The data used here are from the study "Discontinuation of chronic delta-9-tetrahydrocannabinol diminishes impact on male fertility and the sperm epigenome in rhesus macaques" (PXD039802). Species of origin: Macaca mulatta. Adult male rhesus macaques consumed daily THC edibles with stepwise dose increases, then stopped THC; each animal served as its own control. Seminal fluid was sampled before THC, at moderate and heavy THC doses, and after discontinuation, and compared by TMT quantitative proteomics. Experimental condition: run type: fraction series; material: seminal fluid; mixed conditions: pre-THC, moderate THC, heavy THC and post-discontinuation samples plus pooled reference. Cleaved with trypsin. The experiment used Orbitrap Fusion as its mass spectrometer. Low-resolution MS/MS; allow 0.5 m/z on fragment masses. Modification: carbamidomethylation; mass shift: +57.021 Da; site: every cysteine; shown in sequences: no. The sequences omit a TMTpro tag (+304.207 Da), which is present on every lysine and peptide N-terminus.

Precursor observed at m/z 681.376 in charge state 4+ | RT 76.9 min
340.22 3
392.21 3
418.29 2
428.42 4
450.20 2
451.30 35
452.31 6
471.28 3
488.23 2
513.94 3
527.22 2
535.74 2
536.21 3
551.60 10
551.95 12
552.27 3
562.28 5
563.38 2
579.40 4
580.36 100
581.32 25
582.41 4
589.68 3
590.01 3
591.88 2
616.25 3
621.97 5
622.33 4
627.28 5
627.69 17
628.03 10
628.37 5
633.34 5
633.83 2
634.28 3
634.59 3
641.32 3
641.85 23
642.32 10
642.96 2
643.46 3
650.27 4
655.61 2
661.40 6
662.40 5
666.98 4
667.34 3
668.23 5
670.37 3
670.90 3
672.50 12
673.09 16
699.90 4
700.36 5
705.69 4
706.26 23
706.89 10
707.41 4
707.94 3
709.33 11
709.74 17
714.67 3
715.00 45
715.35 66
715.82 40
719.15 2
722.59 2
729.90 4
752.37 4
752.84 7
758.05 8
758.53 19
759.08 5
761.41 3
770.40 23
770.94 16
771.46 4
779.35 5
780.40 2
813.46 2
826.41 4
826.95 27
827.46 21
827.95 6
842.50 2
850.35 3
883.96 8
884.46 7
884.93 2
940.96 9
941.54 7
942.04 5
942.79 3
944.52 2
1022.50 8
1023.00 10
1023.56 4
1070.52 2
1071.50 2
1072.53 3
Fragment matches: 580.36 -> y2, 451.30 -> y1, 826.95 -> b9²⁺, 581.32 -> y2 13C, 706.26 -> b7²⁺, 770.40 -> b8²⁺, 641.85 -> b6²⁺, 1023.00 -> b12²⁺, 940.96 -> b11²⁺, 452.31 -> y1 13C, 779.35 -> b4, 650.27 -> b3, 850.35 -> b5, 1070.52 -> y6, 780.40 -> b4 13C, 1071.50 -> y6 13C, 842.50 -> y4
Assignment: DTEEAKEQINNYVEK
Probability correct: 99%
Backbone bonds with an ion: 11 of 14 | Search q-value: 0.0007 | Precursor neutral mass: 2721.475 Da | Stretches of unproven order: D1-E3